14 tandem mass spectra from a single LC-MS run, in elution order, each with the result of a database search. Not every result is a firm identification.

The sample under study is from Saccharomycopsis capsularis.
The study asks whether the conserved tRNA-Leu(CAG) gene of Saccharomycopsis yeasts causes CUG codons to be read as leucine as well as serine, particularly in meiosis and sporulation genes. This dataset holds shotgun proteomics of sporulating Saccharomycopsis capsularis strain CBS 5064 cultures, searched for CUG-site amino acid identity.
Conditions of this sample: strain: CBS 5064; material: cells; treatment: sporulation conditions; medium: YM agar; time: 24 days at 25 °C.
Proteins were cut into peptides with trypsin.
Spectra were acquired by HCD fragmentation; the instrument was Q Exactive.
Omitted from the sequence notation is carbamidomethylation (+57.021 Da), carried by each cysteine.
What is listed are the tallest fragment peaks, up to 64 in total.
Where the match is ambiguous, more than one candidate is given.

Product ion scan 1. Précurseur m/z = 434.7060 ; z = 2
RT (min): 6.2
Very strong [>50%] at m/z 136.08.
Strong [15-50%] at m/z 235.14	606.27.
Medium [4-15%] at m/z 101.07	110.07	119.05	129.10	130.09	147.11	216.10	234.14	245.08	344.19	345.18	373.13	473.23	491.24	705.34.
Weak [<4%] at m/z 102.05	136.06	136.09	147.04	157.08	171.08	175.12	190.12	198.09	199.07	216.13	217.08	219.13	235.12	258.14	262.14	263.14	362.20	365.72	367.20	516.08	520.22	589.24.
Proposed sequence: YVDEQSK (0.95)
PTMs: none
Backbone bonds with an ion: 6 of 6
Neutral mass: 867.397 Da
Fragment assignments: 101.07 is imm. Q, 102.05 is imm. E, 129.10 is y1-H2O, 130.09 is y1-NH3, 136.08 is imm. Y, 147.11 is y1, 198.09 is int. QS-H2O, 216.10 is int. QS, 216.13 is y2-H2O, 217.08 is int. DE-CO, 234.14 is y2, 235.14 is a2, 245.08 is int. DE, 263.14 is b2, 344.19 is y3-H2O, 345.18 is y3-NH3, 362.20 is y3, 373.13 is int. DEQ, 473.23 is y4-H2O, 491.24 is y4, 589.24 is y5-NH3, 606.27 is y5, 705.34 is y6

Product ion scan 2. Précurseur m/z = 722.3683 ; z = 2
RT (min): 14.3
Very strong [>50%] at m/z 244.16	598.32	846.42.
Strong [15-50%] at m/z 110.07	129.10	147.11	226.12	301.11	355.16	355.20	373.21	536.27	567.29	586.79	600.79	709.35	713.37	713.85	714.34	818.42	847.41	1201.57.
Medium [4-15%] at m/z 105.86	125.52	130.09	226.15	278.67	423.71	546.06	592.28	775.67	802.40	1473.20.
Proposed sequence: unassigned
Neutral mass: 1442.722 Da

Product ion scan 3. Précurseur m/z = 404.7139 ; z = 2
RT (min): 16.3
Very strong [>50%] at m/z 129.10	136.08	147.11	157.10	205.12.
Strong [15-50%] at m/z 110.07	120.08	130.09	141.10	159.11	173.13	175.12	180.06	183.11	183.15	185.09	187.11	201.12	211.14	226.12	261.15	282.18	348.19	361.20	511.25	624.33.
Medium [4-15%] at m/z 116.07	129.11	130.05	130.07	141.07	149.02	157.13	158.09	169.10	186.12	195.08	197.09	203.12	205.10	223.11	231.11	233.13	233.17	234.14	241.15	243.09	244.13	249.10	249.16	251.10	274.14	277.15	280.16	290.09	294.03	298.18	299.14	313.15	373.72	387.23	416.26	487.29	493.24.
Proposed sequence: SLPYSNK (0.90)
PTMs: none
Backbone bonds with an ion: 6 of 6
Neutral mass: 807.413 Da
Fragment assignments: 129.10 is y1-H2O, 130.09 is y1-NH3, 136.08 is imm. Y, 147.11 is y1, 173.13 is a2, 183.11 is b2-H2O, 201.12 is b2, 244.13 is y2-NH3, 261.15 is y2, 280.16 is b3-H2O, 298.18 is b3, 348.19 is y3, 361.20 is y6++, 493.24 is y4-H2O, 511.25 is y4

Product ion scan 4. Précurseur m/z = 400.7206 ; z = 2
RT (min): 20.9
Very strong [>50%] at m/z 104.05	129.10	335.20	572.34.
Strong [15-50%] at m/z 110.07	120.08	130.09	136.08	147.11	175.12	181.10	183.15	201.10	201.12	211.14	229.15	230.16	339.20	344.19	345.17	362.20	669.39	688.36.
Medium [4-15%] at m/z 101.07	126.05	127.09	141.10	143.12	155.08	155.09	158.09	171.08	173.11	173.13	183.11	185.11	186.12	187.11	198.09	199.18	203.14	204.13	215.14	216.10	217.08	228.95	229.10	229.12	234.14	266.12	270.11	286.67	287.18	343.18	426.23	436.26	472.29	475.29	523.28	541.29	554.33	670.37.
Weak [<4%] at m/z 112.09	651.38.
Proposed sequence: MPPIQSK (0.95)
PTMs: none
Backbone bonds with an ion: 6 of 6
Neutral mass: 799.427 Da
Fragment assignments: 101.07 is imm. Q, 104.05 is imm. M, 129.10 is y1-H2O, 130.09 is y1-NH3, 147.11 is y1, 183.15 is int. PI-CO, 198.09 is int. QS-H2O, 201.10 is a2, 211.14 is int. PI, 216.10 is int. QS, 229.10 is b2, 234.14 is y2, 286.67 is y5++, 335.20 is y6++, 339.20 is int. PIQ, 344.19 is y3-H2O, 345.17 is y3-NH3, 362.20 is y3, 426.23 is int. PIQS, 436.26 is int. PPIQ, 475.29 is y4, 523.28 is int. PPIQS, 554.33 is y5-H2O, 572.34 is y5, 651.38 is y6-H2O, 669.39 is y6

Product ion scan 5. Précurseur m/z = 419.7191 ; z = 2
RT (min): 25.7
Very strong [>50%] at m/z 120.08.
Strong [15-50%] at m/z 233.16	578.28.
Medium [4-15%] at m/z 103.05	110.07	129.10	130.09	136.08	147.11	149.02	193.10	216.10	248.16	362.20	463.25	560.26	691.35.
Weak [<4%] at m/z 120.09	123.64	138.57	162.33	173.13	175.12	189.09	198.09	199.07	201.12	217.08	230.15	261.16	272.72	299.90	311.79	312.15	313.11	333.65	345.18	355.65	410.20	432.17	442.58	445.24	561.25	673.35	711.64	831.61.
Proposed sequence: FLDTNTK (0.95)
PTMs: none
Backbone bonds with an ion: 6 of 6
Neutral mass: 837.424 Da
Fragment assignments: 120.08 is imm. F, 129.10 is y1-H2O, 130.09 is y1-NH3, 147.11 is y1, 189.09 is int. DT-CO, 198.09 is int. TN-H2O, 199.07 is int. DT-H2O, 216.10 is int. TN, 217.08 is int. DT, 230.15 is y2-H2O, 233.16 is a2, 248.16 is y2, 261.16 is b2, 345.18 is y3-NH3, 362.20 is y3, 432.17 is int. DTNT, 445.24 is y4-H2O, 463.25 is y4, 560.26 is y5-H2O, 561.25 is y5-NH3, 578.28 is y5, 673.35 is y6-H2O, 691.35 is y6

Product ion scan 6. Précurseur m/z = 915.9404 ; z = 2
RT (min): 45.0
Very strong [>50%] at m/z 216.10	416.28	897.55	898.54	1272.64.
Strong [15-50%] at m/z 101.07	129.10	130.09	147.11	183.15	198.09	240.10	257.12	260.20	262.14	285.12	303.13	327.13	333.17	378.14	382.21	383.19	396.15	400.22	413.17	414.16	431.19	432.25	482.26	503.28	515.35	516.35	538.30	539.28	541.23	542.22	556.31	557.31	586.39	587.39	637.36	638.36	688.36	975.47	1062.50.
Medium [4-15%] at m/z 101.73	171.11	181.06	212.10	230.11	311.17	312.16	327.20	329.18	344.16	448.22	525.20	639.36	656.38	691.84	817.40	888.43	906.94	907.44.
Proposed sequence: unidentified
Neutral mass: 1829.866 Da

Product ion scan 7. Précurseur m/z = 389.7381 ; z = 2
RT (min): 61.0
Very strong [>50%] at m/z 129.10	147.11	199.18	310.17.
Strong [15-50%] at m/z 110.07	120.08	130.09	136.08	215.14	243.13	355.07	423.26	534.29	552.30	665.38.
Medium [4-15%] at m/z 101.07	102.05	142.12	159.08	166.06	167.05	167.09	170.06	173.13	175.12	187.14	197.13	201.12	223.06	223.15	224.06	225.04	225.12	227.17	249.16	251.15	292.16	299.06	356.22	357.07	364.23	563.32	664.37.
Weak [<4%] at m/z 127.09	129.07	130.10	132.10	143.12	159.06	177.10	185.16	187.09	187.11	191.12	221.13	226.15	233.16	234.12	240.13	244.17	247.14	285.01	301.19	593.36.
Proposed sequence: unidentified
Neutral mass: 777.462 Da

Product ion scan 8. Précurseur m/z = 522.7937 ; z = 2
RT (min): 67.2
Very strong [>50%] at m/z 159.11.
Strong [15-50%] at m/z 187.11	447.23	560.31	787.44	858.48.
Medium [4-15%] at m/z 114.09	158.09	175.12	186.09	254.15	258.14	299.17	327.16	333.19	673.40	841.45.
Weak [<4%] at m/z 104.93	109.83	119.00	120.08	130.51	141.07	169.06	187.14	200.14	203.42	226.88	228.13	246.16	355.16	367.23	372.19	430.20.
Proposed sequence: not identified
Neutral mass: 1043.573 Da

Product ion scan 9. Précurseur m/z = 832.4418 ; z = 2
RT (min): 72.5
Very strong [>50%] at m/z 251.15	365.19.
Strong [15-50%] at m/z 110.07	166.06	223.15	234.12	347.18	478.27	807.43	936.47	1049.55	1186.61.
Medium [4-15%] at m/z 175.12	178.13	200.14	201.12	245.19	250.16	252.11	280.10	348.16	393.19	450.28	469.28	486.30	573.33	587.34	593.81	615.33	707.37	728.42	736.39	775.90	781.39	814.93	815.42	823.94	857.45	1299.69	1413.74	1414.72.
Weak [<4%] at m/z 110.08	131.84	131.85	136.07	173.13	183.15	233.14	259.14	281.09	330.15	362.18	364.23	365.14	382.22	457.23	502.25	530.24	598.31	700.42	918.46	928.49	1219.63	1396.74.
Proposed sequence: unknown
Neutral mass: 1662.869 Da

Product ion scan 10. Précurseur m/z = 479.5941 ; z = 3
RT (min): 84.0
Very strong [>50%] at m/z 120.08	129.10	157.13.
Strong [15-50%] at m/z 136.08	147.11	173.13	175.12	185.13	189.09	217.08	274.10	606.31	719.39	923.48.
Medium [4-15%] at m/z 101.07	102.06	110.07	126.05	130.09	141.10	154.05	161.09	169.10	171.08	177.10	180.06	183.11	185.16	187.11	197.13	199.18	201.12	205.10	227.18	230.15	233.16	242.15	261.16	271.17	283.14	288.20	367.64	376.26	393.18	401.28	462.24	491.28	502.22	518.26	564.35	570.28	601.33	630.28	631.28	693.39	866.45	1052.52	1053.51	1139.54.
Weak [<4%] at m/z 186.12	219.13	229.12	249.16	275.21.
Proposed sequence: ALISEGESFGVSLK (0.80); alternatively something else (0.20)
Neutral mass: 1435.760 Da
Fragment assignments: 102.06 is imm. E, 120.08 is imm. F, 129.10 is y1-H2O, 130.09 is y1-NH3, 147.11 is y1, 157.13 is a2, 185.13 is b2, 274.10 is int. SEG, 462.24 is y9++, 570.28 is y11++, 923.48 is y9, 1052.52 is y10

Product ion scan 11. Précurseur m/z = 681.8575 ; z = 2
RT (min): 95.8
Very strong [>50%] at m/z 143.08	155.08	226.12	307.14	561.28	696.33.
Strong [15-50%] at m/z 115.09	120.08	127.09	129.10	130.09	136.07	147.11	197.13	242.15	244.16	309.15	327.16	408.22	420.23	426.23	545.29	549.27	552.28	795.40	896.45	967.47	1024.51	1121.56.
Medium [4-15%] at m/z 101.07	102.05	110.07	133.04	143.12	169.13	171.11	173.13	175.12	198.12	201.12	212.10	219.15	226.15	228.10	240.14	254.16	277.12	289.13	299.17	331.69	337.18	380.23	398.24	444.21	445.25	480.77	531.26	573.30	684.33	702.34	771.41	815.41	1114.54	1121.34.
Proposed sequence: unknown
Neutral mass: 1361.700 Da

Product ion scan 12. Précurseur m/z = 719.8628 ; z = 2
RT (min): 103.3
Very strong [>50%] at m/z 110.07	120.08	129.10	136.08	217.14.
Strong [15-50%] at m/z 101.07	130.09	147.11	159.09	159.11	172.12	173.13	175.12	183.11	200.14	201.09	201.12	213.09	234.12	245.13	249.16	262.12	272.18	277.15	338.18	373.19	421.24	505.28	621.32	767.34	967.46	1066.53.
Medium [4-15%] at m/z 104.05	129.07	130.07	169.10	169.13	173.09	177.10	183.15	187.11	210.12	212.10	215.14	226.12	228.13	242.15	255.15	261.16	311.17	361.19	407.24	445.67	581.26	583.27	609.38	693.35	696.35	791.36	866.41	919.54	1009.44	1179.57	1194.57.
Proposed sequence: no confident match
Neutral mass: 1437.711 Da

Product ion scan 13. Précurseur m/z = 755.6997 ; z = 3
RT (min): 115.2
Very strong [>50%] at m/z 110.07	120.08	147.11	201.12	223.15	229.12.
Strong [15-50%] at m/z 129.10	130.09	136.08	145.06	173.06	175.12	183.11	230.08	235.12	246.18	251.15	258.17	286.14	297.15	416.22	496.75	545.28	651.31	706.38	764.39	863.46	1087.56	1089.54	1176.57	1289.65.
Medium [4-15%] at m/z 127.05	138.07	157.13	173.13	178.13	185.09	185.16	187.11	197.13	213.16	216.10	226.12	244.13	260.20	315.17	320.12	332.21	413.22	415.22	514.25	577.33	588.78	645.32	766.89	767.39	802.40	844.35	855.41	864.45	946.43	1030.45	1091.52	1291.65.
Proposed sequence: no reliable match
Neutral mass: 2264.077 Da

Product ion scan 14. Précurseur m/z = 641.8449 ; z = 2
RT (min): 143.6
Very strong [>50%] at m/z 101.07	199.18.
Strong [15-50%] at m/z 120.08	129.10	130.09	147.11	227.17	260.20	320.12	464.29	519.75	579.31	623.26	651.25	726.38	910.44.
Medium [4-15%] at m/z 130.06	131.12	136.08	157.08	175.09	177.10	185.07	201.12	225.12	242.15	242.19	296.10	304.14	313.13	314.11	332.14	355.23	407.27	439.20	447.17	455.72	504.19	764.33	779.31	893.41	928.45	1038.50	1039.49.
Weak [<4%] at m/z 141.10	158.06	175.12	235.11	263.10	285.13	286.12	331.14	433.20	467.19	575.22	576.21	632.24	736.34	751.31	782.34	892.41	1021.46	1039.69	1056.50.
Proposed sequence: no confident match
Neutral mass: 1281.675 Da